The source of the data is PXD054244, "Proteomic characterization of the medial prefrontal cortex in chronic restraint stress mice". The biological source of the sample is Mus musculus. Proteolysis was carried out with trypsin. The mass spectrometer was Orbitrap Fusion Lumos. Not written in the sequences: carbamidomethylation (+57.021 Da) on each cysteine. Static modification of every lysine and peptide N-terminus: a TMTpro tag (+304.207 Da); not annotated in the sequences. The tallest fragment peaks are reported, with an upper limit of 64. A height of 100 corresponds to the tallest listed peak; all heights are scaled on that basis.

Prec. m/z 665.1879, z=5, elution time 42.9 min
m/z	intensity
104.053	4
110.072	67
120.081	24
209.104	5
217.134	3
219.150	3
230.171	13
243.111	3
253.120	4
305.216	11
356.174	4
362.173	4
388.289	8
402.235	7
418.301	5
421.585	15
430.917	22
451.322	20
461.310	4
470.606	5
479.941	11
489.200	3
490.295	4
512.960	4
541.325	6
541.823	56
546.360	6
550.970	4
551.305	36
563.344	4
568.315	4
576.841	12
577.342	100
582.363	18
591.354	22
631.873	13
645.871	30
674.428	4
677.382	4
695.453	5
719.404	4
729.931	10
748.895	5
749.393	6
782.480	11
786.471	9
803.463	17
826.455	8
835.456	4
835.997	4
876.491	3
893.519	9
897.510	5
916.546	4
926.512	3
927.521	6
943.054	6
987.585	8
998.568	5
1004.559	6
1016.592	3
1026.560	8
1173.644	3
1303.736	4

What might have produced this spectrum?
1. EKTDAHFVDVIKEDSLMK | 0.99

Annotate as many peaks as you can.
451.322 -> y1, 582.363 -> y2, 695.453 -> y3, 782.480 -> y4, 897.510 -> y5, 1026.560 -> y6, 729.931 -> y7^2+, 786.471 -> y8^2+, 893.519 -> y10^2+, 943.054 -> y11^2+, 1016.592 -> y12^2+, 541.823 -> b4^2+, 577.342 -> b5^2+, 645.871 -> b6^2+, 430.917 -> b6^3+, 719.404 -> b7^2+, 479.941 -> b7^3+, 512.960 -> b8^3+, 826.455 -> b9^2+, 551.305 -> b9^3+, 876.491 -> b15^3+, 209.104 -> int AH, 356.174 -> int AHF, 362.173 -> int FVD, 677.382 -> int KED, 104.053 -> Imm-M, 110.072 -> Imm-H, 120.081 -> Imm-F, 305.216 -> intact tag

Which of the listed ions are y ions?
y1, y2, y3, y4, y5, y6, y7, y8, y10, y11 and y12.

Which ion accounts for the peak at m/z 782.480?
That peak, m/z 782.480, is y4: the last 4 residues (SLMK), charge 1+.

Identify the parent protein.
Adenylate cyclase type 9 (Adcy9, P51830), residues 722 to 739.

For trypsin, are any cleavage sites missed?
Missed after K2 and K12; count 2.